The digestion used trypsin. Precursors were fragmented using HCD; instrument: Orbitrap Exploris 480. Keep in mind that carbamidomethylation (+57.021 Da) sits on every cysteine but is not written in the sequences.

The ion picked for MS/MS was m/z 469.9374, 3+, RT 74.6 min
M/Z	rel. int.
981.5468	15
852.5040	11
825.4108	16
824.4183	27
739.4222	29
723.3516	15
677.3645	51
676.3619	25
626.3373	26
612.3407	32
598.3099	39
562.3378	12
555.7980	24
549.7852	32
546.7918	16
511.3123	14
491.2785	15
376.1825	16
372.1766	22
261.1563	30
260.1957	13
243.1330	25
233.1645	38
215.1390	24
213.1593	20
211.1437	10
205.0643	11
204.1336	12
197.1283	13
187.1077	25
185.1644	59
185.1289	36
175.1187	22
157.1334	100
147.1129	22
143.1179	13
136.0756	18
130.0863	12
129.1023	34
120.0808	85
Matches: {"AIIEEILDAHKR": 0.99}
Modifications: none
Molecular formula: C62H106N18O19
Calculated monoisotopic mass: 1406.7882 Da
Cleavages seen: 8 of 11
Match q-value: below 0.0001
Neutral mass: 1406.790 Da
Order taken from the database: A1-I2, A9-K11
Ion assignments: a2 = 157.13; b2 = 185.13; y10^2+ = 612.34; y6 = 739.42; y5 = 626.34; y9^2+ = 555.80; int. IEE = 372.18; y1 = 175.12; y9-H2O^2+ = 546.79; y8 = 981.55; y8^2+ = 491.28; y4 = 511.31; y7 = 852.50